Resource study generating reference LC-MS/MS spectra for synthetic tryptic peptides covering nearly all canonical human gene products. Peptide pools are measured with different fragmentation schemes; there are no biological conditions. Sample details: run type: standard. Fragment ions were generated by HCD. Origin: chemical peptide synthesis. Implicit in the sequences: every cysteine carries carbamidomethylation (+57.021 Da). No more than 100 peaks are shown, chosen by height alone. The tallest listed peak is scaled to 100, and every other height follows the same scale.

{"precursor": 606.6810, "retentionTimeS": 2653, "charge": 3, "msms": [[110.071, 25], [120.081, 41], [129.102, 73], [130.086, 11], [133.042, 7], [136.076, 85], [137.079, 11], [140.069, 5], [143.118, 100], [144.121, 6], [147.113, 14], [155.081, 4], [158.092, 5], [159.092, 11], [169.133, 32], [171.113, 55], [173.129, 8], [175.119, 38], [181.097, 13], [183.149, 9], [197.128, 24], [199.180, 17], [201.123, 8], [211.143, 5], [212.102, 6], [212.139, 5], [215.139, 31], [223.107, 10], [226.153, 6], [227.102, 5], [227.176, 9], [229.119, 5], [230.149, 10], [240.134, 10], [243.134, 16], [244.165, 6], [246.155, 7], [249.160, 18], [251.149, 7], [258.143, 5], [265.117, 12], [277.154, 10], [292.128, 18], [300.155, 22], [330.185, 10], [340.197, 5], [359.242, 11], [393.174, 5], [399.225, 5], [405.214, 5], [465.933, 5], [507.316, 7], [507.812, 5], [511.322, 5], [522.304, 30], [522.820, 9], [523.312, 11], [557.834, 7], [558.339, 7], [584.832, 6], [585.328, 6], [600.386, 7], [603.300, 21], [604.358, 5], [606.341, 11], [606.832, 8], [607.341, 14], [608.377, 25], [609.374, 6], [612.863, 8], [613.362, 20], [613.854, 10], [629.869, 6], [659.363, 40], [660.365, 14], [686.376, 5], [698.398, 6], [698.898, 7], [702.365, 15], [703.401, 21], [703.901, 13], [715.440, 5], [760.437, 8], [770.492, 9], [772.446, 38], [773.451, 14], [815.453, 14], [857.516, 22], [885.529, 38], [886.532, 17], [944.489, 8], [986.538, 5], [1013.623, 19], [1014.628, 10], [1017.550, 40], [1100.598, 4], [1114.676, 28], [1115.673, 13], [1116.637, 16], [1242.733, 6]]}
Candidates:
1. GLEIYQTKLLHYLAR, probability 99%
Mods: none | Chemical formula: C85H136N22O22 | Explained intensity: 59% | Backbone bonds with an ion: 13 of 14 | Observed mass: 1817.021 Da
Fragment assignments:
110.071 → H immonium
136.076 → Y immonium
137.079 → Y immonium isotope
143.118 → a2
144.121 → a2 isotope
158.092 → y1-NH3
171.113 → b2
175.119 → y1
199.180 → int. LL-CO
212.139 → int. TK-H2O
215.139 → int. LE-CO
227.176 → int. LL
230.149 → int. TK
243.134 → int. LE
246.155 → y2
249.160 → int. IY-CO
251.149 → int. LH
277.154 → int. IY
292.128 → int. YQ
300.155 → b3
330.185 → y5 2+
359.242 → y3
393.174 → int. YQT
405.214 → int. IYQ
507.316 → y8 2+
507.812 → y8 2+ isotope
522.304 → y4
523.312 → y4 isotope
557.834 → y9 2+
558.339 → y9 2+ isotope
612.863 → y10-H2O 2+
613.362 → y10-NH3 2+
659.363 → y5
660.365 → y5 isotope
703.401 → y11 2+
703.901 → y11 2+ isotope
772.446 → y6
773.451 → y6 isotope
815.453 → y13-H2O 2+
885.529 → y7
886.532 → y7 isotope
1013.623 → y8
1014.628 → y8 isotope
1114.676 → y9
1115.673 → y9 isotope
1242.733 → y10